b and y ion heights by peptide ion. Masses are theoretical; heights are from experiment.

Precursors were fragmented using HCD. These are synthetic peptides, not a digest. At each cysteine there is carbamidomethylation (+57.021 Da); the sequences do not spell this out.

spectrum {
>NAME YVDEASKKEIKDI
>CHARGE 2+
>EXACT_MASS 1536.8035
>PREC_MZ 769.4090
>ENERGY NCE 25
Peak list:
263.139 (0.11) = b2
375.224 (0.15) = y3
378.166 (0.12) = b3
488.308 (0.11) = y4
507.209 (0.08) = b4
578.246 (0.05) = b5
580.830 (0.11) = y10^2+
638.343 (0.25) = y11^2+
646.348 (1.00) = b11^2+
687.877 (0.09) = y12^2+
703.862 (0.66) = b12^2+
745.445 (0.10) = y6
960.572 (0.12) = y8
1031.609 (0.07) = y9
1050.510 (0.12) = b9
1163.594 (0.18) = b10
1275.679 (0.13) = y11
}

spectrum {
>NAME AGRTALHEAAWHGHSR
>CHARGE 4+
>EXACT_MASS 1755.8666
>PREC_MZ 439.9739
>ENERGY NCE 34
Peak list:
129.066 (0.07) = b2
175.119 (0.16) = y1
200.109 (0.06) = y3^2+
228.619 (0.11) = y4^2+
262.151 (0.18) = y2
285.167 (0.03) = b3
297.149 (0.25) = y5^2+
354.201 (0.27) = b7^2+
386.215 (0.06) = b4
390.188 (0.09) = y6^2+
396.520 (0.14) = y10^3+
399.210 (0.22) = y3
418.722 (0.38) = b8^2+
425.707 (0.10) = y7^2+
454.241 (0.40) = b9^2+
456.231 (1.00) = y4
457.252 (0.40) = b5
461.226 (0.16) = y8^2+
489.759 (0.21) = b10^2+
525.747 (0.13) = y9^2+
528.259 (0.03) = b15^3+
570.336 (0.75) = b6
593.290 (0.40) = y5
594.276 (0.19) = y10^2+
650.818 (0.02) = y11^2+
651.329 (0.02) = b12^2+
707.395 (0.06) = b7
779.370 (0.12) = y6
836.437 (0.02) = b8
850.407 (0.05) = y7
921.444 (0.07) = y8
978.512 (0.03) = b10
}

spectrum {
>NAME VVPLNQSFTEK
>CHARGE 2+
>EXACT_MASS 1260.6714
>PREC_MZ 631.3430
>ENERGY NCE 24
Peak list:
199.144 (0.06) = b2
532.275 (1.00) = y9^2+
581.809 (0.01) = y10^2+
853.405 (0.04) = y7
1063.542 (0.11) = y9
}

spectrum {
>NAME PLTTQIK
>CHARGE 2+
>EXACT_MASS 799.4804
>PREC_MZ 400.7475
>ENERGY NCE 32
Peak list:
147.113 (0.21) = y1
211.144 (0.25) = b2
260.197 (0.24) = y2
312.192 (0.07) = b3
413.239 (0.04) = b4
489.303 (0.22) = y4
541.298 (0.06) = b5
590.351 (1.00) = y5
703.435 (0.69) = y6
}

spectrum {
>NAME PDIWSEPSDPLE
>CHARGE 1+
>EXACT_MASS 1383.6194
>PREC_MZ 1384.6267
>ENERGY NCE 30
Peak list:
148.060 (0.02) = y1
213.087 (0.38) = b2
261.145 (0.06) = y2
326.171 (0.63) = b3
358.197 (0.69) = y3
473.224 (0.15) = y4
512.250 (0.27) = b4
599.282 (0.19) = b5
657.309 (1.00) = y6
728.325 (0.31) = b6
786.352 (0.07) = y7
825.378 (0.06) = b7
912.410 (0.04) = b8
1027.437 (0.17) = b9
}

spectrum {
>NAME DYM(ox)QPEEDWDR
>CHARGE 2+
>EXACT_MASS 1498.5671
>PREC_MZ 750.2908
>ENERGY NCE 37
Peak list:
175.119 (0.51) = y1
279.098 (0.15) = b2
290.146 (0.09) = y2
426.133 (0.28) = b3
473.699 (0.03) = y7^2+
476.225 (0.50) = y3
591.252 (0.16) = y4
720.295 (0.16) = y5
849.337 (0.09) = y6
946.390 (1.00) = y7
1074.449 (0.08) = y8
}

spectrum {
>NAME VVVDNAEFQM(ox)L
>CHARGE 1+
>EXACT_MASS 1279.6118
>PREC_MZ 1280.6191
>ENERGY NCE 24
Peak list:
279.137 (0.57) = y2
407.196 (0.91) = y3
554.264 (1.00) = y4
598.320 (0.59) = b6
683.307 (0.53) = y5
727.362 (0.90) = b7
754.344 (0.26) = y6
874.430 (0.65) = b8
1002.489 (0.51) = b9
1149.525 (0.40) = b10
}

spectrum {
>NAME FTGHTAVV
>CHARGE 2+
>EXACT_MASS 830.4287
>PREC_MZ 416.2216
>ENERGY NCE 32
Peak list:
118.086 (1.00) = y1
217.155 (0.24) = y2
249.123 (0.13) = b2
272.629 (0.17) = b5^2+
308.148 (0.09) = b6^2+
443.204 (0.21) = b4
544.251 (0.24) = b5
583.320 (0.05) = y6
615.289 (0.80) = b6
684.367 (0.07) = y7
714.357 (0.24) = b7
}

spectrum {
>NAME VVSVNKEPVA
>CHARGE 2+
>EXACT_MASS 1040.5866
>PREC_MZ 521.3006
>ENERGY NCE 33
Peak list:
189.123 (0.08) = y2
199.144 (1.00) = b2
286.176 (0.42) = y3
378.716 (0.07) = y7^2+
415.219 (0.07) = y4
427.243 (0.14) = b8^2+
471.766 (0.01) = y9^2+
543.314 (0.11) = y5
627.382 (0.04) = b6
657.357 (0.36) = y6
756.425 (0.39) = y7
843.457 (0.67) = y8
853.478 (0.08) = b8
942.525 (0.06) = y9
952.546 (0.02) = b9
}

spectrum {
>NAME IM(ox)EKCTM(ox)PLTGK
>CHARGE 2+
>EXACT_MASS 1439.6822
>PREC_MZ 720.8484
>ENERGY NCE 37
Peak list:
147.113 (0.30) = y1
204.134 (0.78) = y2
261.127 (0.29) = b2
305.182 (0.98) = y3
390.169 (0.18) = b3
418.266 (0.10) = y4
463.693 (0.12) = b7^2+
515.319 (1.00) = y5
526.267 (0.12) = y9^2+
590.789 (0.07) = y10^2+
619.285 (0.07) = b10^2+
662.354 (0.08) = y6
678.295 (0.07) = b5
763.402 (0.10) = y7
923.432 (0.19) = y8
926.378 (0.12) = b7
1051.527 (0.09) = y9
1180.570 (0.10) = y10
}